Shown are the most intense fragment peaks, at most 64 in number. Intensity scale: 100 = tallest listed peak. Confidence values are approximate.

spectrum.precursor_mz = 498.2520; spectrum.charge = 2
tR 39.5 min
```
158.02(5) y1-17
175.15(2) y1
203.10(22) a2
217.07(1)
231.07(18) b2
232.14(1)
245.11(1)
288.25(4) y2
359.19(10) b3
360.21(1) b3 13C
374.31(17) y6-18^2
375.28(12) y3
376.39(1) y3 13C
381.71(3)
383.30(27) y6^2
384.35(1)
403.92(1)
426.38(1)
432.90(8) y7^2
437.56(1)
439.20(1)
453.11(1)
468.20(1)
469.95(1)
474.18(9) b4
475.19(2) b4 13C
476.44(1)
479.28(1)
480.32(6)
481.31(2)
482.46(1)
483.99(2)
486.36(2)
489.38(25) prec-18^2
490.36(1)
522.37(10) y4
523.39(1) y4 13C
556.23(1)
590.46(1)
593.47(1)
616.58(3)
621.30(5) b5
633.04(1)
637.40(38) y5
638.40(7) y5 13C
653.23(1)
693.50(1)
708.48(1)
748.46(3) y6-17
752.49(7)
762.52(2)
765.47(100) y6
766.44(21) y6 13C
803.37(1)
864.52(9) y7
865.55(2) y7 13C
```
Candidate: MVQDFSLR - near certain, 99%
Mods: none
Theoretical neutral mass: 994.4906 Da
Precursor mass error: -1.2 ppm
Explained intensity: 87%
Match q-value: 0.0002

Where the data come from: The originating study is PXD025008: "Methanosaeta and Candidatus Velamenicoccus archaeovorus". The sample: run type: fraction series; organism: Methanosaeta and Candidatus Velamenicoccus archaeovorus (enrichment culture); material: cells; medium: methanogenic medium with limonene as carbon source; extract: 10 000 S pellet (10kS cells); fraction: gel slice 01. Protease for the digest: trypsin. These are CID spectra acquired on LTQ Orbitrap Velos. MS2 resolution: low (0.5 m/z tolerance).